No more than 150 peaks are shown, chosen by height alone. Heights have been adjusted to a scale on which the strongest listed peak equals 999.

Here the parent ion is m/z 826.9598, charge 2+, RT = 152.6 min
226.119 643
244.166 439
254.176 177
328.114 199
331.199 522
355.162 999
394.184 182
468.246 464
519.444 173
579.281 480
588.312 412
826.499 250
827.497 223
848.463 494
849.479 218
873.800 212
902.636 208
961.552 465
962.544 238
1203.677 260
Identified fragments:
355.162,int. PQE
226.119,int. PQ
331.199,y3
848.463,y7
579.281,b5
961.552,y8
468.246,int. LPQE
244.166,y2
588.312,y5
1203.677,y10
Plausible peptides:
1. [-17.0265]-QLPQEIIFLAWSPK - confident
PTMs: cyclisation to pyroglutamate on the N-terminus; Elemental formula: C81H121N17O20; Calculated mass: 1651.8974 Da; Error: +4.6 ppm; Cleavages seen: 7 of 13; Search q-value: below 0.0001; Source protein: Anaphase-promoting complex subunit 4 (Anapc4, Q91W96); Neutral mass: 1651.905 Da; Stretches of unproven order: Q1-Q4, F8-L9, A10-W11, P13-K14

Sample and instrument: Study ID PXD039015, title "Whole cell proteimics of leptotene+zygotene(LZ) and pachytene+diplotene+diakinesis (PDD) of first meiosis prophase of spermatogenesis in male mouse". Source organism: Mus musculus. Protease: trypsin. MS instrument: Q Exactive Plus | fragmentation: HCD.